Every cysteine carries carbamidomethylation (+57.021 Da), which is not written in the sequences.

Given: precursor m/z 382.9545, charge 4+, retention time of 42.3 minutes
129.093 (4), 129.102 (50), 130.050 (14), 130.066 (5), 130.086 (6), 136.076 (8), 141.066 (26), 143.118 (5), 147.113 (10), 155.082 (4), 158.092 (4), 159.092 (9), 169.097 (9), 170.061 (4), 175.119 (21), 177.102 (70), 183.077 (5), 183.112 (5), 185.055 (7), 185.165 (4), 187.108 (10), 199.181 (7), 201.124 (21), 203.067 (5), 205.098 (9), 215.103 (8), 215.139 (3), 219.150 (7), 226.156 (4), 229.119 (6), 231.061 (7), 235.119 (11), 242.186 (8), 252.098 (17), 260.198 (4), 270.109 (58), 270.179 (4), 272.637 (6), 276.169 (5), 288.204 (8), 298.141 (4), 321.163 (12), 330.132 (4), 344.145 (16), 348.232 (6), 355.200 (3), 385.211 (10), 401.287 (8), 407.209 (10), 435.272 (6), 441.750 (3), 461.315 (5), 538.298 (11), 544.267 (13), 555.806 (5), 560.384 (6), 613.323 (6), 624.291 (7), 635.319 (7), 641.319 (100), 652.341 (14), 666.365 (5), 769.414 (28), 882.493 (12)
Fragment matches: 175.119: y1 | 276.169: y2 | 407.209: y3 | 544.267: y4 | 272.637: y4(2+) | 641.319: y5 | 321.163: y5(2+) | 769.414: y6 | 385.211: y6(2+) | 882.493: y7 | 441.750: y7(2+) | 555.806: y9(2+) | 613.323: y10(2+) | 205.098: b2 | 158.092: y1-NH3 | 624.291: y5-NH3 | 177.102: a2 | 187.108: VD-CO internal | 201.124: DI-CO internal | 203.067: DD-CO internal | 215.103: VD internal | 226.156: KP internal | 229.119: DI internal | 231.061: DD internal | 235.119: PH internal | 242.186: IK internal | 330.132: VDD internal | 344.145: DDI internal
Best hit: GFVDDIIKPHMTR
How sure: 0.99
Mods: none
Formula: C68H109N19O19S
Precursor mass error: +1.4 ppm
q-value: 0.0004
Neutral mass: 1527.789 Da

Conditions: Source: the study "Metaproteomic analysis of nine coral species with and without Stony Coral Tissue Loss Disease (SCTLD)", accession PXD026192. Digested with trypsin. The experiment used Orbitrap Fusion Lumos as its mass spectrometer.